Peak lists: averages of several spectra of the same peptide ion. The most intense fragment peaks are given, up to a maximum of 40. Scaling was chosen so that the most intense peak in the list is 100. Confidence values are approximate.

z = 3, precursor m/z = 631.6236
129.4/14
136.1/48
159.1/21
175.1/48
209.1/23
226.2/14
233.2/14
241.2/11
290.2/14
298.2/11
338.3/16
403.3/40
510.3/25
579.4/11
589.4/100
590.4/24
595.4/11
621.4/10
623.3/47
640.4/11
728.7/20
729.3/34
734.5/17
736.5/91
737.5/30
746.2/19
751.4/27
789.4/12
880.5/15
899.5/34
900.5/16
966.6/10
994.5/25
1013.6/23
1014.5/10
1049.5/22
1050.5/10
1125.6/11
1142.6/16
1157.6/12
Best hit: AHEN(deam)GLQENYFWLDR (0.99)
Chemical formula: C85H117N23O27; Calculated mass: 1891.8489 Da; Backbone bonds with an ion: 12 of 14; Order not shown by the fragments: A1-H2, N4-G5
Annotated peaks:
  136.1 immonium Y
  159.1 immonium W
  175.1 y1
  209.1 b2
  290.2 y2
  338.3 b3
  403.3 y3
  510.3 b5
  579.4 b10++
  589.4 y4
  590.4 y4 13C
  595.4 a6
  623.3 b6
  736.5 y5
  737.5 y5 13C
  746.2 b12++
  751.4 b7
  880.5 b8
  899.5 y6
  900.5 y6 13C
  994.5 b9
  1013.6 y7
  1014.5 y7 13C
  1125.6 y8-NH3
  1142.6 y8
  1157.6 b10

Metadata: The sample comes from Zea mays. Dissociation method: HCD. Low-resolution MS/MS; allow 0.5 m/z on fragment masses.